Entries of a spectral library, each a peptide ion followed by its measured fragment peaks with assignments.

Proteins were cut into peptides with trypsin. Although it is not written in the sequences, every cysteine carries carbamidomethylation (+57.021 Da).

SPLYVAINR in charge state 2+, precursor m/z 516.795
735.412 999 y6 / 572.350 714 y5 / 473.281 500 y4 / 848.497 467 y7 / 157.097 373 a2 / 185.092 360 b2 / 298.175 275 b3 / 183.149 165 PL-28 internal
211.144 140 PL internal / 175.119 118 y1 / 136.076 115 immonium Y / 280.165 108 b3-18 / 272.135 92 y2-17 / 402.245 91 y3 / 249.159 83 LY-28 internal / 461.238 74 b4
433.244 65 a4 / 214.203 60 / 374.207 59 PLY internal / 129.102 57 / 277.153 50 LY internal / 345.183 50 / 288.203 40 / 214.216 38
289.161 37 y2 / 147.112 36 / 334.175 36 YVA internal / 385.218 35 y3-17 / 215.139 34 / 115.087 33 / 555.323 31 y5-17 / 765.426 30
263.138 29 YV internal / 829.420 29 / 235.143 29 YV-28 internal / 120.081 28 / 413.213 28 / 718.385 27 y6-17 / 130.086 27 / 143.118 26 VA-28 internal
595.320 25 / 303.348 22 / 110.071 22 / 141.066 22 / 158.092 22 y1-17 / 255.108 22 / 456.255 21 y4-17 / 186.087 20
447.257 17 LYVA internal / 514.309 14 / 171.112 13 VA internal / 945.548 13 y8 / 197.128 13 / 228.134 13 IN internal / 443.229 13 b4-18 / 201.123 12
229.118 12 / 675.381 11 / 318.147 11 / 659.313 11 / 878.507 11 / 169.133 11 / 419.263 10 / 157.133 10
Confidence: very high, 99%

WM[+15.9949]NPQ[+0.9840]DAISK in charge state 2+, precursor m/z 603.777
129.102 999 y1-18 / 159.091 880 immonium W / 253.097 745 / 210.025 744 / 173.128 722 / 759.386 678 y7 / 147.113 668 y1 / 175.119 623
136.076 542 / 873.430 507 y8 / 185.165 499 / 796.401 473 / 260.196 473 / 761.341 386 / 170.060 383 / 120.081 348
130.086 324 y1-17 / 534.269 322 / 344.145 303 / 201.123 301 / 418.265 282 y4 / 248.160 274 / 430.228 264 / 646.312 264
1007.481 258 / 216.711 256 / 586.321 250 / 110.071 246 / 345.140 241 / 317.218 238 / 215.139 238 / 941.409 237
212.040 224 / 334.122 223 b2 / 327.129 221 / 931.478 214 / 332.192 192 / 230.077 179 / 180.102 179 / 1137.522 178
185.128 177 / 157.133 175 / 304.161 174 / 159.076 174 / 533.291 173 y5 / 463.232 162 / 998.478 157 / 169.133 157
512.235 157 / 213.160 154 / 285.039 154 / 527.209 153 b4-18 / 197.128 151 / 258.144 150 y5-18^2 / 375.232 149 / 268.013 148
633.336 147 / 342.129 147 PQ[+0.9840]D internal / 956.465 146 y9-64 / 743.333 144 / 270.124 144 b2-64 / 229.118 141 / 261.126 140 / 347.229 140 y3
Confidence: high, 95%